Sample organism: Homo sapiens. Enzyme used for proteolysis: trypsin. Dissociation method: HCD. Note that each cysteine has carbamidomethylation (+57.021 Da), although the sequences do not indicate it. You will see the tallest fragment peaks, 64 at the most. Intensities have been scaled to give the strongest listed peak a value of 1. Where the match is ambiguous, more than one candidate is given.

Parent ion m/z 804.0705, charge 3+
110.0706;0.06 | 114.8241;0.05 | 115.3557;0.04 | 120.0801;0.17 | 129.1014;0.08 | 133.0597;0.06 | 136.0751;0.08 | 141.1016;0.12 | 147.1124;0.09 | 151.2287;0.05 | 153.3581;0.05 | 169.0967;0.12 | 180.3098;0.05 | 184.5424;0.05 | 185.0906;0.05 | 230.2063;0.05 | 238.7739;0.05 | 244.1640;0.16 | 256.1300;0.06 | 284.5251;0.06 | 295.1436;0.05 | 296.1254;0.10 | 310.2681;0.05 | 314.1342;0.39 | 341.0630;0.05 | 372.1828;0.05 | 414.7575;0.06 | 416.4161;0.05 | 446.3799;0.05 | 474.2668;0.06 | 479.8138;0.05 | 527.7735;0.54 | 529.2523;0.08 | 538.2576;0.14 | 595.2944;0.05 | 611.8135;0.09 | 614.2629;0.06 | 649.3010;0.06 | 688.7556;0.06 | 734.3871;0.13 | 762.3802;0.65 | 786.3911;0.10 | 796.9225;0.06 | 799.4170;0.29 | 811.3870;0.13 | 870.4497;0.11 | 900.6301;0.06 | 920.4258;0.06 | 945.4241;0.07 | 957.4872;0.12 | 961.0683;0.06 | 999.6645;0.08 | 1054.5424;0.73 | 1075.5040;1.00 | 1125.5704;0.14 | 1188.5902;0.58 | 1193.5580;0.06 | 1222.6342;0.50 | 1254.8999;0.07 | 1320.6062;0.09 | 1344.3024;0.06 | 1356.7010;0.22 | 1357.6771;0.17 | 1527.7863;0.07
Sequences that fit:
  [+42.0106]-YRSEALPTDLPAPSAPDLTEPK, 99%
Mods: acetylation on the N-terminus
Monoisotopic mass: 2409.2064 Da
Share of listed intensity explained: 72%
Source protein: Glucosidase 2 subunit beta (PRKCSH, P14314)
Residues: 280-301
Order not shown by the fragments: Y1-A5, P7-D9, P16-E20
Labelled peaks: 129.1014 y(1)-H2O, 136.0751 imm Y, 141.1016 internal PA-CO, 147.1124 y(1), 169.0967 internal PA, 185.0906 internal PS, 244.1640 y(2), 256.1300 internal APS, 296.1254 internal PTD-H2O, 314.1342 internal PTD, 527.7735 y(10)(2+), 529.2523 b(9)-H2O(2+), 538.2576 b(9)(2+), 611.8135 y(12)(2+), 649.3010 b(5), 734.3871 a(6), 762.3802 b(6), 799.4170 y(7), 870.4497 y(8), 957.4872 y(9), 1054.5424 y(10), 1075.5040 b(9), 1125.5704 y(11), 1188.5902 b(10), 1222.6342 y(12), 1356.7010 b(12)